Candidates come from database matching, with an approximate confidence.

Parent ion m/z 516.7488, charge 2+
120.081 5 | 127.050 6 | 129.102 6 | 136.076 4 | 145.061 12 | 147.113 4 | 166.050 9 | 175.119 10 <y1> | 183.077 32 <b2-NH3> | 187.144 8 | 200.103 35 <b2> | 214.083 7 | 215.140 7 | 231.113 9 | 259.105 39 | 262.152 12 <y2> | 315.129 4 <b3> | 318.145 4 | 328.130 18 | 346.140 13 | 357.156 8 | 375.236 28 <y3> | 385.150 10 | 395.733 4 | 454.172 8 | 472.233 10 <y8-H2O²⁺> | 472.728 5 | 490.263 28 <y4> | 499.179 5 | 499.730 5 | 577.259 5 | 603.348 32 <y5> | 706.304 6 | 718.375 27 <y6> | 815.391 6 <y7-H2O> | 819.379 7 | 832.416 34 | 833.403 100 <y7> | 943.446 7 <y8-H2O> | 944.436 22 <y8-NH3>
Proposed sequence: AQN[Deamidated]DLDISR
ID confidence: near certain
Competing matches: none
Mods: deamidation on N3 | Formula: C41H69N13O18 | Bonds covered: 7 of 8 | Precursor neutral mass: 1031.483 Da | Stretches of unproven order: A1-Q2

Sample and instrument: Biological source: Homo sapiens. Proteins were digested with trypsin. How were the ions fragmented? By HCD.